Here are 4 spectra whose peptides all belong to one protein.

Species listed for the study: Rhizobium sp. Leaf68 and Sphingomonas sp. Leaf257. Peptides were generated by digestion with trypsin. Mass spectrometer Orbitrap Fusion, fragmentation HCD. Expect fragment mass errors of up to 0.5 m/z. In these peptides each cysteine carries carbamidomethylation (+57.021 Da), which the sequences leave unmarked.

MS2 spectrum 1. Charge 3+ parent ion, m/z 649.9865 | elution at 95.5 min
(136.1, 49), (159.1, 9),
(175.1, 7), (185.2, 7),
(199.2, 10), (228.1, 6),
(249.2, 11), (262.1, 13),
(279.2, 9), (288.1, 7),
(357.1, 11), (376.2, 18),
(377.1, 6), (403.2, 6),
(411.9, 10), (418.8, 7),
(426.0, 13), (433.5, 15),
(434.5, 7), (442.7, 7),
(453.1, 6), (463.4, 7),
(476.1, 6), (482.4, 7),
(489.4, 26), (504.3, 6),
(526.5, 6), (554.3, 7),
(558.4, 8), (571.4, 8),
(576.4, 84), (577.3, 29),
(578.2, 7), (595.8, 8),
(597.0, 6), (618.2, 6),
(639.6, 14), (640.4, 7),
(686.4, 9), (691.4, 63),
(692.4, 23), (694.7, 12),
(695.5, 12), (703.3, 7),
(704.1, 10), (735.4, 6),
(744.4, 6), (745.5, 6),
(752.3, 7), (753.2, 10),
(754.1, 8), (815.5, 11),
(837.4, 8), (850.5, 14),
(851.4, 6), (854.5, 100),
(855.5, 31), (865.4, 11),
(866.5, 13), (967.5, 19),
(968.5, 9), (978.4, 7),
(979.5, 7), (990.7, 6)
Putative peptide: WTSSVGYSLIYDSLNSR - secure
Peak annotations: {"854.5": "y7", "576.4": "y5", "691.4": "y6", "136.1": "immonium Y", "855.5": "y7 iso1", "577.3": "y5 iso1", "489.4": "y4", "692.4": "y6 iso1", "967.5": "y8", "376.2": "y3", "850.5": "b8-H2O", "262.1": "y2", "426.0": "b8-H2O++", "694.7": "y12++", "968.5": "y8 iso1", "159.1": "immonium W", "837.4": "y7-NH3", "558.4": "y5-H2O", "175.1": "y1", "288.1": "b2", "482.4": "b9-H2O++", "377.1": "y3 iso1", "851.4": "b8-H2O iso1", "618.2": "b6"}

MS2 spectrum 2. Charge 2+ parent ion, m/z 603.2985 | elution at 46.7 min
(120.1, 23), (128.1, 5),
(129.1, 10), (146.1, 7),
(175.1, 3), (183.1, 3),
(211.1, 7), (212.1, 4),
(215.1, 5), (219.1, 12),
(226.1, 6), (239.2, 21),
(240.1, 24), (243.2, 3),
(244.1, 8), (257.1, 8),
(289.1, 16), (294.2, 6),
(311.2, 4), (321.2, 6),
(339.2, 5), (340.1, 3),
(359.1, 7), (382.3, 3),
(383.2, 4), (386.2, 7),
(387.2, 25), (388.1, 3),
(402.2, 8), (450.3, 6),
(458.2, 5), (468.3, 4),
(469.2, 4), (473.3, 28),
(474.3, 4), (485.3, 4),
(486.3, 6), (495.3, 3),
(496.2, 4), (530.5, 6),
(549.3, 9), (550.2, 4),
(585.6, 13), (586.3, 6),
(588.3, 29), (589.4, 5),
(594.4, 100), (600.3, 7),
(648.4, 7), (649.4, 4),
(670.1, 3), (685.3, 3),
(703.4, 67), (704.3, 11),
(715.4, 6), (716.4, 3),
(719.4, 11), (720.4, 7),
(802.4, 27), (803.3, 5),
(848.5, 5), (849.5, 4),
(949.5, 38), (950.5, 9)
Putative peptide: QQFVDDALGGR - secure
Peak annotations: {"594.4": "parent-H2O++", "703.4": "y7", "949.5": "y9", "588.3": "y6", "473.3": "y5", "802.4": "y8", "387.2": "b3-NH3", "240.1": "b2-NH3", "120.1": "immonium F", "239.2": "b2-H2O", "289.1": "y3", "704.3": "y7 iso1", "950.5": "y9 iso1", "402.2": "y4", "257.1": "b2", "600.3": "b5-H2O", "386.2": "b3-H2O", "486.3": "b4-NH3", "715.4": "b6-H2O", "589.4": "y6 iso1", "803.3": "y8 iso1", "215.1": "y2-NH3", "485.3": "b4-H2O", "474.3": "y5 iso1", "175.1": "y1", "388.1": "b3-NH3 iso1", "685.3": "y7-H2O"}

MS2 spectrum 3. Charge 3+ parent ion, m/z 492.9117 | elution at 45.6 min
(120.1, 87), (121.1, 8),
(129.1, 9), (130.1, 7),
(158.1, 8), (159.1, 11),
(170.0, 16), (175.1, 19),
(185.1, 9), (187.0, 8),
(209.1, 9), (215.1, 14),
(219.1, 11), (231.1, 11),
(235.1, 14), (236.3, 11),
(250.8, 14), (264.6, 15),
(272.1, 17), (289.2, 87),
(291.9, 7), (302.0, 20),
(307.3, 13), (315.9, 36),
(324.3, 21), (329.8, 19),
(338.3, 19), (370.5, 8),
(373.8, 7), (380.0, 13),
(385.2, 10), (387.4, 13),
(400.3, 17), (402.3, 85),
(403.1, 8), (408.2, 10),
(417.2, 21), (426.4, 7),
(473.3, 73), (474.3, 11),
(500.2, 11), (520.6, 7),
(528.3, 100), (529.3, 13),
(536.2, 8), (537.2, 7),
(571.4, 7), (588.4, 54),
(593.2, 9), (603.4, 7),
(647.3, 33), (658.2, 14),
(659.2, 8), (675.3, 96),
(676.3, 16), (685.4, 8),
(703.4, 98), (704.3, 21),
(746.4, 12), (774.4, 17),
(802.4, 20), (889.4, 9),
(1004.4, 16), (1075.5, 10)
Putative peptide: DRQQFVDDALGGR - secure
Peak annotations: {"528.3": "b4", "703.4": "y7", "675.3": "b5", "289.2": "y3", "120.1": "immonium F", "402.3": "y4", "473.3": "y5", "588.4": "y6", "647.3": "a5", "704.3": "y7 iso1", "802.4": "y8", "338.3": "b5++", "175.1": "y1", "400.3": "b3", "774.4": "b6", "272.1": "b2", "1004.4": "b8", "676.3": "b5 iso1", "264.6": "b4++", "215.1": "y2-NH3", "529.3": "b4 iso1", "500.2": "a4", "474.3": "y5 iso1", "1075.5": "b9", "889.4": "b7", "685.4": "y7-H2O", "403.1": "y4 iso1", "158.1": "y1-NH3", "571.4": "y6-NH3", "603.4": "y11++"}

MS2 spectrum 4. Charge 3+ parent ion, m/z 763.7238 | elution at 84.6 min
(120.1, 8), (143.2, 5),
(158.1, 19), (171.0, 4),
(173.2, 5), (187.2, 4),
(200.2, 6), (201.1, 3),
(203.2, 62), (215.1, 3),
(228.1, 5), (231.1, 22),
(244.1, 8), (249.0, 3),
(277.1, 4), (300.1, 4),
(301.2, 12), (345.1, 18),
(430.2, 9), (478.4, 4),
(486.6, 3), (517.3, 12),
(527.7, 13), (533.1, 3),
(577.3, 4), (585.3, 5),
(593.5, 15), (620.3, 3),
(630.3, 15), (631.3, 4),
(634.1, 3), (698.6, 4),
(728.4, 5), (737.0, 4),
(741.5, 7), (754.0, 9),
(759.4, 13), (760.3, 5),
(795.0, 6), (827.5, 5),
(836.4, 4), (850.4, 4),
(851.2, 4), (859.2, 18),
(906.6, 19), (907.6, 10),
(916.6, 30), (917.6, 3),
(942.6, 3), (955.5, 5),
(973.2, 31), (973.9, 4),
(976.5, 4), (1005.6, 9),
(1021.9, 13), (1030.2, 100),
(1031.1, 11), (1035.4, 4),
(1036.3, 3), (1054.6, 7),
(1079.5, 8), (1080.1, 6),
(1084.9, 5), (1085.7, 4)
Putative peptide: MVNLDQNRVDVVFEISEGPK - secure
Peak annotations: {"1030.2": "y18++", "203.2": "a2", "973.2": "y17++", "916.6": "y16++", "231.1": "b2", "906.6": "y8", "859.2": "y15++", "345.1": "b3", "630.3": "y6", "593.5": "b10++", "759.4": "y7", "301.2": "y3", "517.3": "y5", "907.6": "y8 iso1", "430.2": "y4", "1005.6": "y9", "120.1": "immonium F", "244.1": "y2", "1079.5": "y19++", "795.0": "y14++", "760.3": "y7 iso1", "631.3": "y6 iso1"}

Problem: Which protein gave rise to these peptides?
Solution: Outer membrane protein assembly factor BamA (bamA, A0ABU5LVK4, Sphingomonas sanguinis).

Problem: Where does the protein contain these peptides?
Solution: MVNLDQNRVDVVFEISEGPK (179-198), WTSSVGYSLIYDSLNSR (595-611), DRQQFVDDALGGR (720-732), QQFVDDALGGR (722-732).

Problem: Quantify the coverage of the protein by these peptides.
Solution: Covered: 50 of 910 residues = 5%.